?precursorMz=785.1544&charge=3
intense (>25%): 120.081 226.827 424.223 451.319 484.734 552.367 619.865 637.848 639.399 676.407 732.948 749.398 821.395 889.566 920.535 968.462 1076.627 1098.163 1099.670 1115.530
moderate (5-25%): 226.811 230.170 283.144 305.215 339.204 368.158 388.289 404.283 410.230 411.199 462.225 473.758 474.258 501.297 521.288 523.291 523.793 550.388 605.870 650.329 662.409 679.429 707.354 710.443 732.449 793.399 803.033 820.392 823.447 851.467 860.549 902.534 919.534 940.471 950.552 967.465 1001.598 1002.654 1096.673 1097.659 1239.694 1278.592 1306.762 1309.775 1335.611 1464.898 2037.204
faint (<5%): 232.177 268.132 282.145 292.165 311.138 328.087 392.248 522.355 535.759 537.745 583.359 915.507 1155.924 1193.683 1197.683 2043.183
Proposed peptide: [TMTpro]-VTEDGK[TMTpro]ILPLEVK[TMTpro] [very strong, 99%]
Molecular formula: C89[13C]21H188N18[15N]6O30; Theoretical neutral mass: 2352.4450 Da; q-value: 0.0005; Neutral mass: 2352.441 Da; Order taken from the database: T2-E3, G5-K6, P9-L10
Annotated peaks:
* 451.32 = y1
* 550.39 = y2
* 679.43 = y3
* 889.57 = y5
* 1002.65 = y6
* 803.03 = y9²⁺
* 860.55 = y10²⁺
* 404.28 = b1
* 749.40 = b4
* 619.87 = b6²⁺
* 676.41 = b7²⁺
* 1464.90 = b8
* 732.95 = b8²⁺
* 902.53 = b11²⁺
* 662.41 = y3-NH3
* 305.22 = whole tag

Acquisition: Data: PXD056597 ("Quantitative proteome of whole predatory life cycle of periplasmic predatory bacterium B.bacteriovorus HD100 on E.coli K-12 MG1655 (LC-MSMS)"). The specimen is from Bdellovibrio bacteriovorus HD100. The enzyme used for digestion was trypsin. The instrument in this experiment was Orbitrap Fusion Lumos.